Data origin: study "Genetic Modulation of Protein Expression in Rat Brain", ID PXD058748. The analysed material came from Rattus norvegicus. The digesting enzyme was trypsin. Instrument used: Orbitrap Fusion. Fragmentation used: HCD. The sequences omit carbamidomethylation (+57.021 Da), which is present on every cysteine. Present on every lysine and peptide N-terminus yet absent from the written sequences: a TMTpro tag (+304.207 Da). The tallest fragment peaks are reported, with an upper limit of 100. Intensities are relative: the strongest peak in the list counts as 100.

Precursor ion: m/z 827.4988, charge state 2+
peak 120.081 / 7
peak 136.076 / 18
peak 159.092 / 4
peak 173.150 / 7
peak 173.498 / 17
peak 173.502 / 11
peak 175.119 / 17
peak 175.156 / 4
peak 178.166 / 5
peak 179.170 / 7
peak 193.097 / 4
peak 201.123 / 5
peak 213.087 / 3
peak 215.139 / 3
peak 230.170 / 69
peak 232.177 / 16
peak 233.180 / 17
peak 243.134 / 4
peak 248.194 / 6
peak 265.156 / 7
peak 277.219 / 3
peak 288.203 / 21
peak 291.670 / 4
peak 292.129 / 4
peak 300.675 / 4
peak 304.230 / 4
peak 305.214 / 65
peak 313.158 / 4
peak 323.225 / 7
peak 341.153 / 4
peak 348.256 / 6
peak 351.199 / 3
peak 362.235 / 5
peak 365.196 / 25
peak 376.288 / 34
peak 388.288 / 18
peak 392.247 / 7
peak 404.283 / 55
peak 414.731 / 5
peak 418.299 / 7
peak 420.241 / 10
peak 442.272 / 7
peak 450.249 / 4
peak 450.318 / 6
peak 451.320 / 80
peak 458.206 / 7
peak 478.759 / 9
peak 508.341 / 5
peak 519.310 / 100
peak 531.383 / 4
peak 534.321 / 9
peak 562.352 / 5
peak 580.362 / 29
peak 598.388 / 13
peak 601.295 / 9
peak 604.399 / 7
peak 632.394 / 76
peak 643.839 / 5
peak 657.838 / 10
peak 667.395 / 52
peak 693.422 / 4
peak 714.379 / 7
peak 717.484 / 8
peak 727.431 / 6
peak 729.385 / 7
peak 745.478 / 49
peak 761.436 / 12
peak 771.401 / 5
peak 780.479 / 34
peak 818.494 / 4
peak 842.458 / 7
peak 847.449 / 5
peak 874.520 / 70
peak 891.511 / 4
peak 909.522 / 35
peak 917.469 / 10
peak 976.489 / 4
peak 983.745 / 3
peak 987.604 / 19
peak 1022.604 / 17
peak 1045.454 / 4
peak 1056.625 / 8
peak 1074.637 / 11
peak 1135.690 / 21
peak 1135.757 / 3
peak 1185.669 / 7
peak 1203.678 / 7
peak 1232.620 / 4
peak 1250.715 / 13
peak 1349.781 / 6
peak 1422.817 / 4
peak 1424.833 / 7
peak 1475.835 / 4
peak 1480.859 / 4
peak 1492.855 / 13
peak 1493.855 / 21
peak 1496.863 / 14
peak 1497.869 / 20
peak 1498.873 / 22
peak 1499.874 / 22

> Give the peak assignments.
451.320	y1
580.362	y2
667.395	y3
780.479	y4
909.522	y5
1022.604	y6
1135.690	y7
1250.715	y8
404.283	b1
519.310	b2
632.394	b3
745.478	b4
874.520	b5
987.604	b6
1074.637	b7
1203.678	b8
562.352	y2-18
891.511	y5-18
1056.625	b7-18
1185.669	b8-18
376.288	a1
604.399	a3
717.484	a4
818.494	precursor-18(2+)
201.123	LS internal
215.139	IE-28 internal
243.134	IE internal
305.214	whole tag

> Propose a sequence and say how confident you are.
1. VDLIELSEK, probability 99%

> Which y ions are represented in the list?
y1, y2, y3, y4, y5, y6, y7 and y8.

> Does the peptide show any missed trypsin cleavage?
The peptide contains none.